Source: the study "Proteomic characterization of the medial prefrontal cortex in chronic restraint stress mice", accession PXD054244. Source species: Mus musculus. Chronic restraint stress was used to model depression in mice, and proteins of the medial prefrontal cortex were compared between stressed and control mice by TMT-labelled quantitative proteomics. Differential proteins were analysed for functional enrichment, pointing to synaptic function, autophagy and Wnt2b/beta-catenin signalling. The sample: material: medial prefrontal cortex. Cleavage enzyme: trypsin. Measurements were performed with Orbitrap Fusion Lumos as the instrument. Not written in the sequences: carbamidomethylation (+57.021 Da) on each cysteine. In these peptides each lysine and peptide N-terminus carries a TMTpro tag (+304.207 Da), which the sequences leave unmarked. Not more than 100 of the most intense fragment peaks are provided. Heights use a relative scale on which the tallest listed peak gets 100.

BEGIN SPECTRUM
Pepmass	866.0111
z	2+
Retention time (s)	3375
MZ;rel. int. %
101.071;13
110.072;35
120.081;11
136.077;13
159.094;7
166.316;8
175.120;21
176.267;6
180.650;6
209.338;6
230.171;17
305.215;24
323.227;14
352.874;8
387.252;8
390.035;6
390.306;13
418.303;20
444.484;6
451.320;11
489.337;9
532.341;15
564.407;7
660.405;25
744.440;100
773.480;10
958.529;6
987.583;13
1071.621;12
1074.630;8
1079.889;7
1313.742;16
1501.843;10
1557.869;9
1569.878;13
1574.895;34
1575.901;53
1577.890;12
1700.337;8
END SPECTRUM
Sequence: LNQLVDSLQQLR
P(correct): 0.99
PTMs: only the fixed ones
Calculated mass: 1730.0011 Da
Bonds covered: 7 of 11
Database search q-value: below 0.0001
Protein's organism: Mus musculus
Observed mass: 1730.008 Da
Residues whose order the peaks leave open: V5-D6, L8-L11
Fragment assignments: Imm-Q (101.07); y1 (175.12); whole tag (305.22); a1 (390.31); b1 (418.30); b2 (532.34); b3 (660.41); y6 (744.44); b4 (773.48); y8 (958.53); b6 (987.58); y9 (1071.62); b7 (1074.63); y11 (1313.74)